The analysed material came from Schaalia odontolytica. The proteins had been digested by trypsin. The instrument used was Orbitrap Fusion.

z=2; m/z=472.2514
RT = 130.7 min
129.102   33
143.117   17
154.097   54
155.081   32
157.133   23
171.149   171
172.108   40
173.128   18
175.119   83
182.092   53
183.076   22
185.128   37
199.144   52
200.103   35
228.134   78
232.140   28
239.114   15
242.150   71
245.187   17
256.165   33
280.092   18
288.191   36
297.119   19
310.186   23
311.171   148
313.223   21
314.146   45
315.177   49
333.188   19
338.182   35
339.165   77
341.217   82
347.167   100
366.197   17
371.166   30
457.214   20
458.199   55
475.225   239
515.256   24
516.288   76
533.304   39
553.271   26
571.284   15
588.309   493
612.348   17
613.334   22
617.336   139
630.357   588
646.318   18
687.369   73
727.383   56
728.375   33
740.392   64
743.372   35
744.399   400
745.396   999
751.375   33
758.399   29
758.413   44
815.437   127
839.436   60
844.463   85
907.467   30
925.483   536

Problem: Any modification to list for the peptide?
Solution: No, none to report.

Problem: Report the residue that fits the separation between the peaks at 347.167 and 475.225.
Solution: Between the peaks lies a gap of 128.058, matching glutamine (Q), for which the residue mass is 128.059.

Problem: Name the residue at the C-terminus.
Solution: Arginine, symbol R.

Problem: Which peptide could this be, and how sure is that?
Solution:
#1 QAGVIQGDR	high, 99%

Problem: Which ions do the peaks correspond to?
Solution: 588.31 [y5], 744.40 [y7], 475.23 [y4], 815.44 [y8], 347.17 [y3], 175.12 [y1], 341.22 [int VIQ], 228.13 [int AGV], 339.17 [b4-NH3], 458.20 [y4-NH3], 182.09 [b2-H2O], 172.11 [a2], 200.10 [b2], 338.18 [b4-H2O], 751.38 [b8-H2O], 183.08 [b2-NH3], 457.21 [y4-H2O], 571.28 [y5-NH3], 239.11 [b3-H2O]

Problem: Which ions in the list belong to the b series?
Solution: b2.

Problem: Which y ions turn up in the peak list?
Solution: y1, y3, y4, y5, y7 and y8.

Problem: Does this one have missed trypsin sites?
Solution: None.

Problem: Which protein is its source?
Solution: Chaperone protein DnaK (dnaK, A0A6N2SBR5), residues 356 to 364; number of other genes with the same peptide: 1.